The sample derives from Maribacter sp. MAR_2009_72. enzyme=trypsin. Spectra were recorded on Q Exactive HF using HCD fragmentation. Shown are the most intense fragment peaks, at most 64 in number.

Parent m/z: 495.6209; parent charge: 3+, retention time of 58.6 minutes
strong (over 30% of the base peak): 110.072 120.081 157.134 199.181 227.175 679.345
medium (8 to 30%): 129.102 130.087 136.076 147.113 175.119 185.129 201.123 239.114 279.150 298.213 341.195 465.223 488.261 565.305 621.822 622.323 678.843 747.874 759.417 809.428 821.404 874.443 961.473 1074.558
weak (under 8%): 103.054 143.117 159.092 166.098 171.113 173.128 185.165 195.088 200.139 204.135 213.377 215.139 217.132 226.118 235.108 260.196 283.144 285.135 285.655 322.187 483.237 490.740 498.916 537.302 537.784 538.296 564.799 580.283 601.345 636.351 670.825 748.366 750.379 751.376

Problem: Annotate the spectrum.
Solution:
147.11	y(1)
204.14	y(2)
341.20	y(3)
488.26	y(4)
601.35	y(5)
759.42	y(7)
874.44	y(8)
961.47	y(9)
1074.56	y(10)
537.78	y(10)++
185.13	b(2)
298.21	b(3)
129.10	y(1)-H2O
130.09	y(1)-NH3
157.13	a(2)
173.13	LS-CO internal
195.09	HG internal
199.18	LI-CO internal
201.12	LS internal
215.14	TI internal
227.18	LI internal
285.14	FH internal
110.07	imm(H)
120.08	imm(F)

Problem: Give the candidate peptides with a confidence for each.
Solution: {"ALILLSDGTIFHGK": 0.99}

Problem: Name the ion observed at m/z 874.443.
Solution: The ion y(8) accounts for m/z 874.443: the last 8 residues (DGTIFHGK), charge 1+.

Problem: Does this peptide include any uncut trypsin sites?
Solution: No, none.